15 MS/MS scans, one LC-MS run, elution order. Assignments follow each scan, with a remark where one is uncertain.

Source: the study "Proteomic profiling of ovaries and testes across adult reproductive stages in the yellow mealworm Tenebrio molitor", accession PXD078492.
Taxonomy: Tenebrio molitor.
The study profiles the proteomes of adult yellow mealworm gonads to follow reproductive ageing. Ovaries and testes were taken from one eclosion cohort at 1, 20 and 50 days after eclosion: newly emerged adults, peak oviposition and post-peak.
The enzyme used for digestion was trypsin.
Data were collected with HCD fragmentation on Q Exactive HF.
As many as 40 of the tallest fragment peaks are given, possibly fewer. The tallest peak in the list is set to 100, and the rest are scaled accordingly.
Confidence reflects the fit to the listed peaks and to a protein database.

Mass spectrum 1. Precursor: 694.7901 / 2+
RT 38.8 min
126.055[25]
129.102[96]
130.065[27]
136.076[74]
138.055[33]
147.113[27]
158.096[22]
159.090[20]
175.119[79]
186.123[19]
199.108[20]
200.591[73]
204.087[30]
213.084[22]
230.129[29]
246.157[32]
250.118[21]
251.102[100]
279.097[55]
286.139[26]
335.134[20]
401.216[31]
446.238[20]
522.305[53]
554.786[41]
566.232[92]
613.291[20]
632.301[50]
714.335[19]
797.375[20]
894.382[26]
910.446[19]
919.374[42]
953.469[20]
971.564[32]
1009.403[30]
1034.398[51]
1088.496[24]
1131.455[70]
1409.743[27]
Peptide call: WAPDD[Carbamidomethyl]DGEAEAR
Probability: 40%
Other possibilities: WAPDDD[Carbamidomethyl]GEAEAR (prob. 35%)
Peak assignments (top candidate):
126.055[25] <?>
129.102[96] <?>
130.065[27] <?>
136.076[74] <?>
138.055[33] <?>
147.113[27] <?>
158.096[22] <?>
159.090[20] <immonium W>
175.119[79] <y1>
186.123[19] <?>
199.108[20] <?>
200.591[73] <?>
204.087[30] <?>
213.084[22] <?>
230.129[29] <a2>
246.157[32] <y2>
250.118[21] <?>
251.102[100] <?>
279.097[55] <?>
286.139[26] <?>
335.134[20] <?>
401.216[31] <?>
446.238[20] <y4>
522.305[53] <?>
554.786[41] <?>
566.232[92] <y10++>
613.291[20] <?>
632.301[50] <y6>
714.335[19] <?>
797.375[20] <?>
894.382[26] <?>
910.446[19] <?>
919.374[42] <y8>
953.469[20] <?>
971.564[32] <?>
1009.403[30] <?>
1034.398[51] <y9>
1088.496[24] <?>
1131.455[70] <y10>
1409.743[27] <?>

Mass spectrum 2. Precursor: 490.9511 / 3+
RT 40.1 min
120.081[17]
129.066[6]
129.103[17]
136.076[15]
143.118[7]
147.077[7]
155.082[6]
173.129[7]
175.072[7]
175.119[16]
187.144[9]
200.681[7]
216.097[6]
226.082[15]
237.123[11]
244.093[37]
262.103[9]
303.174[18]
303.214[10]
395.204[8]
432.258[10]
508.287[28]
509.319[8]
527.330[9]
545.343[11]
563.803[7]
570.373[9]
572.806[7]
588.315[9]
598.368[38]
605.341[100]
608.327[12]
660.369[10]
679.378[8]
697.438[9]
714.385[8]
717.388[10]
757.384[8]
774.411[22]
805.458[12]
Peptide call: [Carbamidomethyl]-RLVTAVNDIEKR
Probability: 70%
Other possibilities: none
Peak assignments:
120.081[17] <?>
129.066[6] <?>
129.103[17] <?>
136.076[15] <?>
143.118[7] <?>
147.077[7] <?>
155.082[6] <?>
173.129[7] <?>
175.072[7] <?>
175.119[16] <y1>
187.144[9] <?>
200.681[7] <?>
216.097[6] <?>
226.082[15] <?>
237.123[11] <?>
244.093[37] <?>
262.103[9] <?>
303.174[18] <?>
303.214[10] <y2>
395.204[8] <?>
432.258[10] <y3>
508.287[28] <?>
509.319[8] <b4-H2O>
527.330[9] <b4>
545.343[11] <y4>
563.803[7] <?>
570.373[9] <a5>
572.806[7] <?>
588.315[9] <?>
598.368[38] <b5>
605.341[100] <?>
608.327[12] <?>
660.369[10] <y5>
679.378[8] <?>
697.438[9] <b6>
714.385[8] <?>
717.388[10] <?>
757.384[8] <y6-NH3>
774.411[22] <y6>
805.458[12] <?>

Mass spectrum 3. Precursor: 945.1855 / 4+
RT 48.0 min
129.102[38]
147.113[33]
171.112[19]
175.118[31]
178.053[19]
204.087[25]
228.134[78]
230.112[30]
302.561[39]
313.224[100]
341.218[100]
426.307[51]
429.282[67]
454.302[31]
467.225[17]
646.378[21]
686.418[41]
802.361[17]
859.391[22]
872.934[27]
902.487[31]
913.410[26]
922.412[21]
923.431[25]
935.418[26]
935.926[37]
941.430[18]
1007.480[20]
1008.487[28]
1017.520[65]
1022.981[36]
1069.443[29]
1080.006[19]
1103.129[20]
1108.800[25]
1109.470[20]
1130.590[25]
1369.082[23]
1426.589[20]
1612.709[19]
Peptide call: LGGLITQNQDSSC[Carbamidomethyl]DENGQDEKNNEIDTDEKPGKK at M+1
Probability: 90%
Other possibilities: none
Explained intensity: 62%
Taxon: Tenebrio molitor
Peak assignments:
129.102[38] <y1-H2O>
147.113[33] <y1>
171.112[19] <b2>
175.118[31] <?>
178.053[19] <?>
204.087[25] <?>
228.134[78] <b3>
230.112[30] <TQ internal>
302.561[39] <?>
313.224[100] <a4>
341.218[100] <b4>
426.307[51] <a5>
429.282[67] <y4>
454.302[31] <b5>
467.225[17] <?>
646.378[21] <?>
686.418[41] <y6>
802.361[17] <?>
859.391[22] <?>
872.934[27] <y15++>
902.487[31] <y8>
913.410[26] <?>
922.412[21] <?>
923.431[25] <?>
935.418[26] <?>
935.926[37] <?>
941.430[18] <?>
1007.480[20] <?>
1008.487[28] <?>
1017.520[65] <y9>
1022.981[36] <y18++>
1069.443[29] <?>
1080.006[19] <y19++>
1103.129[20] <?>
1108.800[25] <?>
1109.470[20] <?>
1130.590[25] <y10>
1369.082[23] <y24++>
1426.589[20] <y25++>
1612.709[19] <?>

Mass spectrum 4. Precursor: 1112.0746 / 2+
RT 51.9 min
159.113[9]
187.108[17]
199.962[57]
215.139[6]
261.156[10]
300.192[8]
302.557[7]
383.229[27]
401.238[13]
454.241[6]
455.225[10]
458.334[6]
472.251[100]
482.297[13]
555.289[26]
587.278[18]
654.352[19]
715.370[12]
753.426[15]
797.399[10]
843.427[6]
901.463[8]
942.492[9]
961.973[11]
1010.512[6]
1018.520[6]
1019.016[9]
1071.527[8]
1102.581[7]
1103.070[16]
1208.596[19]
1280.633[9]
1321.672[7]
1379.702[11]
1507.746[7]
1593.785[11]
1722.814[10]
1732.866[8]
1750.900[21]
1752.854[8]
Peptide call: SVITVEGNTLHEVQKDPNGGK at M+1
Probability: 99%
Other possibilities: none
Explained intensity: 74%
Taxon: Tenebrio molitor
Peak assignments:
159.113[9] <a2>
187.108[17] <b2>
199.962[57] <?>
215.139[6] <IT internal>
261.156[10] <y3>
300.192[8] <b3>
302.557[7] <?>
383.229[27] <b4-H2O>
401.238[13] <b4>
454.241[6] <?>
455.225[10] <y5-NH3>
458.334[6] <?>
472.251[100] <y5>
482.297[13] <b5-H2O>
555.289[26] <?>
587.278[18] <y6>
654.352[19] <?>
715.370[12] <y7>
753.426[15] <?>
797.399[10] <y15++>
843.427[6] <y8>
901.463[8] <b9>
942.492[9] <y9>
961.973[11] <y18++>
1010.512[6] <?>
1018.520[6] <y19++>
1019.016[9] <y19++ isotope>
1071.527[8] <y10>
1102.581[7] <precursor-H2O++>
1103.070[16] <precursor-NH3++>
1208.596[19] <y11>
1280.633[9] <b12>
1321.672[7] <y12>
1379.702[11] <b13>
1507.746[7] <b14>
1593.785[11] <y15>
1722.814[10] <y16>
1732.866[8] <b16-H2O>
1750.900[21] <b16>
1752.854[8] <?>

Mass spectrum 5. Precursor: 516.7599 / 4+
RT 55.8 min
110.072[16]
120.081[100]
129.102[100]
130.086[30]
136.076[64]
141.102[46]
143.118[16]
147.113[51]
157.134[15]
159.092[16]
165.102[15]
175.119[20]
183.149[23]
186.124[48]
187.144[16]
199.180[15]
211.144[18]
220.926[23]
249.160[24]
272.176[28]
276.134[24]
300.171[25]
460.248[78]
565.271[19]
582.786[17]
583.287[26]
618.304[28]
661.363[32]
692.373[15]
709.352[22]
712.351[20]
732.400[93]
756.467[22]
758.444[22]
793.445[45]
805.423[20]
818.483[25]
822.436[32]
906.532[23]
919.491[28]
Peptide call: [Carbamidomethyl]-SHTVTFVADENGYRPSVK
Probability: 25%
Other possibilities: SH[Carbamidomethyl]TVTFVADENGYRPSVK (prob. 10%)
Peak assignments (top candidate):
110.072[16] <immonium H>
120.081[100] <immonium F>
129.102[100] <y1-H2O>
130.086[30] <y1-NH3>
136.076[64] <immonium Y>
141.102[46] <?>
143.118[16] <?>
147.113[51] <y1>
157.134[15] <?>
159.092[16] <?>
165.102[15] <?>
175.119[20] <?>
183.149[23] <?>
186.124[48] <?>
187.144[16] <?>
199.180[15] <?>
211.144[18] <?>
220.926[23] <?>
249.160[24] <?>
272.176[28] <?>
276.134[24] <?>
300.171[25] <?>
460.248[78] <?>
565.271[19] <b5-H2O>
582.786[17] <y10++>
583.287[26] <b5>
618.304[28] <y11++>
661.363[32] <?>
692.373[15] <?>
709.352[22] <?>
712.351[20] <b6-H2O>
732.400[93] <y6-NH3>
756.467[22] <?>
758.444[22] <?>
793.445[45] <?>
805.423[20] <?>
818.483[25] <?>
822.436[32] <?>
906.532[23] <?>
919.491[28] <?>

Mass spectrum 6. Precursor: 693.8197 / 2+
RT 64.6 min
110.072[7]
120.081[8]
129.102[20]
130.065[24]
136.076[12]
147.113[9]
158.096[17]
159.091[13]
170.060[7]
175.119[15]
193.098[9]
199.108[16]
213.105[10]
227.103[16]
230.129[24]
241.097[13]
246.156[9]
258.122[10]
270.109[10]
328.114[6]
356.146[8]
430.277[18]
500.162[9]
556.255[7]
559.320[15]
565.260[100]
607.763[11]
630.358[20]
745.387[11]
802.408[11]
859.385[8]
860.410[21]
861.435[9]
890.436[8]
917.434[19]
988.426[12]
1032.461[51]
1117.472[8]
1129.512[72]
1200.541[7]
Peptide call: WAPD[Carbamidomethyl]DDAEAIAR
Probability: 35%
Other possibilities: WAPDDD[Carbamidomethyl]AEALAR (prob. 15%); WAPDD[Carbamidomethyl]DAEALAR (prob. 15%); WAPD[Carbamidomethyl]DDAEALAR (prob. 10%)
Peak assignments (top candidate):
110.072[7] <?>
120.081[8] <?>
129.102[20] <?>
130.065[24] <?>
136.076[12] <?>
147.113[9] <?>
158.096[17] <?>
159.091[13] <immonium W>
170.060[7] <?>
175.119[15] <y1>
193.098[9] <?>
199.108[16] <?>
213.105[10] <?>
227.103[16] <?>
230.129[24] <a2>
241.097[13] <?>
246.156[9] <y2>
258.122[10] <b2>
270.109[10] <PD[Carbamidomethyl] internal>
328.114[6] <?>
356.146[8] <?>
430.277[18] <y4>
500.162[9] <PD[Carbamidomethyl]DD internal>
556.255[7] <y10-H2O++>
559.320[15] <y5>
565.260[100] <y10++>
607.763[11] <?>
630.358[20] <y6>
745.387[11] <y7>
802.408[11] <?>
859.385[8] <?>
860.410[21] <y8>
861.435[9] <?>
890.436[8] <?>
917.434[19] <?>
988.426[12] <?>
1032.461[51] <y9>
1117.472[8] <?>
1129.512[72] <y10>
1200.541[7] <y11>

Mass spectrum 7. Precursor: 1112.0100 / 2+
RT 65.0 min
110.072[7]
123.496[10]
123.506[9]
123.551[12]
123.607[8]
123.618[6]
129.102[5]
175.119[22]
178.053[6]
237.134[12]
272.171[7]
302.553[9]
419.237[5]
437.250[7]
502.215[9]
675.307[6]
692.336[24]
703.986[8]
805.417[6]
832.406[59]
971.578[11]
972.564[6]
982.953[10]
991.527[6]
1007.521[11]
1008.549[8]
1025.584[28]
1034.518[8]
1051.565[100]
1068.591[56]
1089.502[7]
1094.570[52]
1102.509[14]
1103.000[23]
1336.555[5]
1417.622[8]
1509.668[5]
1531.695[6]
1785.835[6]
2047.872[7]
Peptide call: AGEWDTQTENERIPYQER at M+1
Probability: 90%
Other possibilities: none
Explained intensity: 29%
Peak assignments:
110.072[7] <?>
123.496[10] <?>
123.506[9] <?>
123.551[12] <?>
123.607[8] <?>
123.618[6] <?>
129.102[5] <?>
175.119[22] <y1>
178.053[6] <?>
237.134[12] <?>
272.171[7] <?>
302.553[9] <?>
419.237[5] <?>
437.250[7] <?>
502.215[9] <?>
675.307[6] <y5-NH3>
692.336[24] <y5>
703.986[8] <?>
805.417[6] <y6>
832.406[59] <y13++>
971.578[11] <?>
972.564[6] <?>
982.953[10] <y15++>
991.527[6] <?>
1007.521[11] <?>
1008.549[8] <?>
1025.584[28] <?>
1034.518[8] <?>
1051.565[100] <?>
1068.591[56] <?>
1089.502[7] <?>
1094.570[52] <?>
1102.509[14] <precursor-H2O++>
1103.000[23] <precursor-NH3++>
1336.555[5] <?>
1417.622[8] <b12>
1509.668[5] <?>
1531.695[6] <?>
1785.835[6] <?>
2047.872[7] <b17>

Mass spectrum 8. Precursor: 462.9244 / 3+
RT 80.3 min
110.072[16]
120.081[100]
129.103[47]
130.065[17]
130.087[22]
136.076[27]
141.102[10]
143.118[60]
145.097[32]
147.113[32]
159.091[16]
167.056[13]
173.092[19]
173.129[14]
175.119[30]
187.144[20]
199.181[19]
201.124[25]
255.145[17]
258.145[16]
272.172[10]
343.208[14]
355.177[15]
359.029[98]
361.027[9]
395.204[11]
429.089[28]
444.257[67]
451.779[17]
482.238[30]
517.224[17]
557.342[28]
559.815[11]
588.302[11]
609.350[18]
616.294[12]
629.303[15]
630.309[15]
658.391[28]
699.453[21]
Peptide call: [Carbamidomethyl]-LSSDGVLTITAPR
Probability: 60%
Other possibilities: LSSD[Carbamidomethyl]GVLTITAPR (prob. 5%)
Peak assignments (top candidate):
110.072[16] <?>
120.081[100] <?>
129.103[47] <?>
130.065[17] <?>
130.087[22] <?>
136.076[27] <?>
141.102[10] <?>
143.118[60] <a1>
145.097[32] <?>
147.113[32] <?>
159.091[16] <?>
167.056[13] <?>
173.092[19] <?>
173.129[14] <?>
175.119[30] <y1>
187.144[20] <?>
199.181[19] <?>
201.124[25] <?>
255.145[17] <y2-NH3>
258.145[16] <b2>
272.172[10] <y2>
343.208[14] <y3>
355.177[15] <?>
359.029[98] <?>
361.027[9] <?>
395.204[11] <?>
429.089[28] <?>
444.257[67] <y4>
451.779[17] <?>
482.238[30] <?>
517.224[17] <b5>
557.342[28] <y5>
559.815[11] <?>
588.302[11] <a6>
609.350[18] <?>
616.294[12] <b6>
629.303[15] <?>
630.309[15] <?>
658.391[28] <y6>
699.453[21] <?>

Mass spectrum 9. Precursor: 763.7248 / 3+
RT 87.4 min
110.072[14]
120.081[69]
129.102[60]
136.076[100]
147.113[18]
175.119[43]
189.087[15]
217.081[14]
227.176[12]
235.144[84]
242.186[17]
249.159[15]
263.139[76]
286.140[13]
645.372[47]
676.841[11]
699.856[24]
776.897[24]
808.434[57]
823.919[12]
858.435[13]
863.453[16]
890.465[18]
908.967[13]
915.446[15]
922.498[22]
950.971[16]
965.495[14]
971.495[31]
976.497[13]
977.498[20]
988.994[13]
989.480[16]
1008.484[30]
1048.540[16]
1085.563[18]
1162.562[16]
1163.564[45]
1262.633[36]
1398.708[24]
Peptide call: DTFGELKVPSDKYYGAQTLR at M+1
Probability: 90%
Other possibilities: none
Explained intensity: 41%
Taxon: Tenebrio molitor
Peak assignments:
110.072[14] <?>
120.081[69] <immonium F>
129.102[60] <?>
136.076[100] <immonium Y>
147.113[18] <?>
175.119[43] <y1>
189.087[15] <a2>
217.081[14] <b2>
227.176[12] <?>
235.144[84] <?>
242.186[17] <LK internal>
249.159[15] <?>
263.139[76] <?>
286.140[13] <?>
645.372[47] <y6>
676.841[11] <?>
699.856[24] <y12++>
776.897[24] <?>
808.434[57] <y7>
823.919[12] <?>
858.435[13] <?>
863.453[16] <?>
890.465[18] <b8>
908.967[13] <?>
915.446[15] <?>
922.498[22] <?>
950.971[16] <?>
965.495[14] <?>
971.495[31] <y8>
976.497[13] <?>
977.498[20] <?>
988.994[13] <?>
989.480[16] <?>
1008.484[30] <?>
1048.540[16] <?>
1085.563[18] <?>
1162.562[16] <?>
1163.564[45] <?>
1262.633[36] <?>
1398.708[24] <y12>

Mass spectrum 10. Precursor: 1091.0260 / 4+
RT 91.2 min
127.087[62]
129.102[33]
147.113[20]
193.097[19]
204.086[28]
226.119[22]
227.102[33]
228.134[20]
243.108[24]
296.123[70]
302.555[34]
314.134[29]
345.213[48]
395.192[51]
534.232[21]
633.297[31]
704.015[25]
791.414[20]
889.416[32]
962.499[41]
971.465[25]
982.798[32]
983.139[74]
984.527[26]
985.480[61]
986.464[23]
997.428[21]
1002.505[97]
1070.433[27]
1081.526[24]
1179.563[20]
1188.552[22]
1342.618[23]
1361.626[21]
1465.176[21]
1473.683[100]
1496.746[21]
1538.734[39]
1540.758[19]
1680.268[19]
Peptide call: NQYQVQQIPESVPQESEDQQQPIKPVYGTDDQQVSTTK at M+1
Probability: 75%
Other possibilities: none
Peak assignments:
127.087[62] <?>
129.102[33] <y1-H2O>
147.113[20] <y1>
193.097[19] <?>
204.086[28] <?>
226.119[22] <PQ internal>
227.102[33] <PE internal>
228.134[20] <QV internal>
243.108[24] <b2>
296.123[70] <PES-H2O internal>
302.555[34] <?>
314.134[29] <PES internal>
345.213[48] <?>
395.192[51] <?>
534.232[21] <b4>
633.297[31] <b5>
704.015[25] <?>
791.414[20] <y7>
889.416[32] <b7>
962.499[41] <?>
971.465[25] <?>
982.798[32] <y26+++>
983.139[74] <y26+++ isotope>
984.527[26] <?>
985.480[61] <b8-NH3>
986.464[23] <?>
997.428[21] <?>
1002.505[97] <b8>
1070.433[27] <?>
1081.526[24] <b9-H2O>
1179.563[20] <y11>
1188.552[22] <?>
1342.618[23] <y12>
1361.626[21] <?>
1465.176[21] <y26-NH3++>
1473.683[100] <y26++>
1496.746[21] <?>
1538.734[39] <y14>
1540.758[19] <?>
1680.268[19] <?>

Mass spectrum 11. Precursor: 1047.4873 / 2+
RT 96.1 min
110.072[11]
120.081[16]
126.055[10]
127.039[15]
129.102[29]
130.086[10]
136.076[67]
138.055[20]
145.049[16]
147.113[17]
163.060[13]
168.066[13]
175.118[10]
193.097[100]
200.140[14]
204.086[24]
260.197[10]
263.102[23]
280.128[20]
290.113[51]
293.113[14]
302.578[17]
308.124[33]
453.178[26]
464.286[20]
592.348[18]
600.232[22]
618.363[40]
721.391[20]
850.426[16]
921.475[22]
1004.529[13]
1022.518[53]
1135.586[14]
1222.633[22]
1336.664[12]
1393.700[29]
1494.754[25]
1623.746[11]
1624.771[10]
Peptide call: [Carbamidomethyl]-YSYETGNSITAEEQGFLK
Probability: 70%
Other possibilities: none
Peak assignments:
110.072[11] <?>
120.081[16] <immonium F>
126.055[10] <?>
127.039[15] <?>
129.102[29] <y1-H2O>
130.086[10] <y1-NH3>
136.076[67] <immonium Y>
138.055[20] <?>
145.049[16] <?>
147.113[17] <y1>
163.060[13] <?>
168.066[13] <?>
175.118[10] <?>
193.097[100] <a1>
200.140[14] <?>
204.086[24] <?>
260.197[10] <y2>
263.102[23] <?>
280.128[20] <a2>
290.113[51] <b2-H2O>
293.113[14] <YE internal>
302.578[17] <?>
308.124[33] <b2>
453.178[26] <b3-H2O>
464.286[20] <y4>
592.348[18] <y5>
600.232[22] <b4>
618.363[40] <?>
721.391[20] <y6>
850.426[16] <y7>
921.475[22] <y8>
1004.529[13] <?>
1022.518[53] <y9>
1135.586[14] <?>
1222.633[22] <y11>
1336.664[12] <y12>
1393.700[29] <y13>
1494.754[25] <y14>
1623.746[11] <?>
1624.771[10] <?>

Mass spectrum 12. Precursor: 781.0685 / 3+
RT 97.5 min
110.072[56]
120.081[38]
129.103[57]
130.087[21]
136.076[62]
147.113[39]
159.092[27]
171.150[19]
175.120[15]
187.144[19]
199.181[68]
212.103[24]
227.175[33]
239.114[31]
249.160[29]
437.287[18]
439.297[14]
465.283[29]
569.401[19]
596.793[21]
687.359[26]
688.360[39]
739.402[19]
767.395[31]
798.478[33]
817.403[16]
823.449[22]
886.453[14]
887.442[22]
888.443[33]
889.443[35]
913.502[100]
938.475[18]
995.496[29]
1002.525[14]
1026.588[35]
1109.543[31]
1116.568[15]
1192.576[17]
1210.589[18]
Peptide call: KIRQDSGAGITIDEPLPGSNDR at M+2
Probability: 25%
Other possibilities: KIRQ[Deamidated]DSGAGITIDEPLPGSNDR at M+1 (prob. 5%)
Peak assignments (top candidate):
110.072[56] <?>
120.081[38] <?>
129.103[57] <?>
130.087[21] <?>
136.076[62] <?>
147.113[39] <?>
159.092[27] <?>
171.150[19] <?>
175.120[15] <y1>
187.144[19] <?>
199.181[68] <?>
212.103[24] <?>
227.175[33] <?>
239.114[31] <?>
249.160[29] <?>
437.287[18] <?>
439.297[14] <?>
465.283[29] <?>
569.401[19] <?>
596.793[21] <?>
687.359[26] <?>
688.360[39] <?>
739.402[19] <?>
767.395[31] <?>
798.478[33] <?>
817.403[16] <?>
823.449[22] <?>
886.453[14] <?>
887.442[22] <?>
888.443[33] <?>
889.443[35] <?>
913.502[100] <b9>
938.475[18] <?>
995.496[29] <?>
1002.525[14] <?>
1026.588[35] <b10>
1109.543[31] <?>
1116.568[15] <?>
1192.576[17] <?>
1210.589[18] <?>

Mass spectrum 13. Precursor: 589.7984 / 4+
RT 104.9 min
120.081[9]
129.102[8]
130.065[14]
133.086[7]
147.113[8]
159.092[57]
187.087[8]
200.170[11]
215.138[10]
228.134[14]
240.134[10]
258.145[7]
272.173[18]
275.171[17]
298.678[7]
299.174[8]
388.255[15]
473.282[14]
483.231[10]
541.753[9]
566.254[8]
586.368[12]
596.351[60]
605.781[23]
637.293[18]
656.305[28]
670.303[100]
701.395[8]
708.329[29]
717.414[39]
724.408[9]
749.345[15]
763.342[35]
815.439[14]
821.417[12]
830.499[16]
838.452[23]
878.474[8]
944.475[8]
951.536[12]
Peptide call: RNPDQDREAQEWIETVLGAK at M+1
Probability: 99%
Other possibilities: none
Explained intensity: 48%
Taxon: Tenebrio molitor
Peak assignments:
120.081[9] <?>
129.102[8] <y1-H2O>
130.065[14] <?>
133.086[7] <?>
147.113[8] <y1>
159.092[57] <immonium W>
187.087[8] <?>
200.170[11] <?>
215.138[10] <?>
228.134[14] <?>
240.134[10] <?>
258.145[7] <y3-NH3>
272.173[18] <?>
275.171[17] <y3>
298.678[7] <?>
299.174[8] <?>
388.255[15] <y4>
473.282[14] <?>
483.231[10] <b4>
541.753[9] <b9++>
566.254[8] <?>
586.368[12] <?>
596.351[60] <?>
605.781[23] <b10++>
637.293[18] <?>
656.305[28] <?>
670.303[100] <b11++>
701.395[8] <?>
708.329[29] <?>
717.414[39] <y7>
724.408[9] <?>
749.345[15] <?>
763.342[35] <b12++>
815.439[14] <y14++>
821.417[12] <?>
830.499[16] <y8>
838.452[23] <?>
878.474[8] <?>
944.475[8] <?>
951.536[12] <?>

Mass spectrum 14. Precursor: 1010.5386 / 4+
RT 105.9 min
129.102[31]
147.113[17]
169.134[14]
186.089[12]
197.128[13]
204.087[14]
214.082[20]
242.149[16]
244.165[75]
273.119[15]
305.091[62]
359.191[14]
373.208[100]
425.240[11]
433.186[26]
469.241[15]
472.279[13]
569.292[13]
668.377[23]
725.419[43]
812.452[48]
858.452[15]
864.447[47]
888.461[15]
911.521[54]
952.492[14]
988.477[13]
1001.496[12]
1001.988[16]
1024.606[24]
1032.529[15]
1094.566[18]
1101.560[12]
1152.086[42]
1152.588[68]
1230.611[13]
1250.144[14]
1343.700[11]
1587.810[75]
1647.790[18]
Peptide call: KGTITFTDPATGKQETVQGQVDPVSGQIQIVSGPVLDPK at M+3
Probability: 90%
Other possibilities: none
Explained intensity: 69%
Taxon: Tenebrio molitor
Peak assignments:
129.102[31] <y1-H2O>
147.113[17] <y1>
169.134[14] <PV-CO internal>
186.089[12] <QG internal>
197.128[13] <PV internal>
204.087[14] <?>
214.082[20] <?>
242.149[16] <b5-H2O++>
244.165[75] <y2>
273.119[15] <SGQ internal>
305.091[62] <?>
359.191[14] <y3>
373.208[100] <GTIT internal>
425.240[11] <PVLD internal>
433.186[26] <?>
469.241[15] <PVSGQ internal>
472.279[13] <y4>
569.292[13] <?>
668.377[23] <?>
725.419[43] <y7>
812.452[48] <y8>
858.452[15] <?>
864.447[47] <b8>
888.461[15] <b17++>
911.521[54] <y9>
952.492[14] <b18++>
988.477[13] <?>
1001.496[12] <?>
1001.988[16] <?>
1024.606[24] <y10>
1032.529[15] <b10>
1094.566[18] <b21++>
1101.560[12] <?>
1152.086[42] <b22++>
1152.588[68] <b22++ isotope>
1230.611[13] <?>
1250.144[14] <b24++>
1343.700[11] <?>
1587.810[75] <?>
1647.790[18] <?>

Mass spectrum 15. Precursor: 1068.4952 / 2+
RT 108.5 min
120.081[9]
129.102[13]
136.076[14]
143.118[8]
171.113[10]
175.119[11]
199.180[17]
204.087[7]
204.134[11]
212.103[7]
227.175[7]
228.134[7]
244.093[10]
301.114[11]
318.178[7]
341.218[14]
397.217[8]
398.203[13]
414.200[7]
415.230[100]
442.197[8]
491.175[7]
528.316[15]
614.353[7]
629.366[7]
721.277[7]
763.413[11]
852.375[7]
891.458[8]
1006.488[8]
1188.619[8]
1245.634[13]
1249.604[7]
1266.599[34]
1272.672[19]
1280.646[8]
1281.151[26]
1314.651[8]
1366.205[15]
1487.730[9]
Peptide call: GLLGN[Deamidated]GNNEPYDDFTLPNGK
Probability: 50%
Other possibilities: GLLGNGNN[Deamidated]EPYDDFTLPNGK (prob. 20%); GLLGNGN[Deamidated]NEPYDDFTLPNGK (prob. 15%)
Taxon: Tenebrio molitor
Peak assignments (top candidate):
120.081[9] <immonium F>
129.102[13] <y1-H2O>
136.076[14] <immonium Y>
143.118[8] <a2>
171.113[10] <b2>
175.119[11] <?>
199.180[17] <LL-CO internal>
204.087[7] <?>
204.134[11] <y2>
212.103[7] <PN internal>
227.175[7] <LL internal>
228.134[7] <?>
244.093[10] <NE internal>
301.114[11] <?>
318.178[7] <y3>
341.218[14] <b4>
397.217[8] <y4-H2O>
398.203[13] <y4-NH3>
414.200[7] <?>
415.230[100] <y4>
442.197[8] <?>
491.175[7] <PYDD internal>
528.316[15] <y5>
614.353[7] <?>
629.366[7] <y6>
721.277[7] <?>
763.413[11] <?>
852.375[7] <?>
891.458[8] <y8>
1006.488[8] <y9>
1188.619[8] <?>
1245.634[13] <?>
1249.604[7] <?>
1266.599[34] <y11>
1272.672[19] <?>
1280.646[8] <?>
1281.151[26] <?>
1314.651[8] <?>
1366.205[15] <?>
1487.730[9] <?>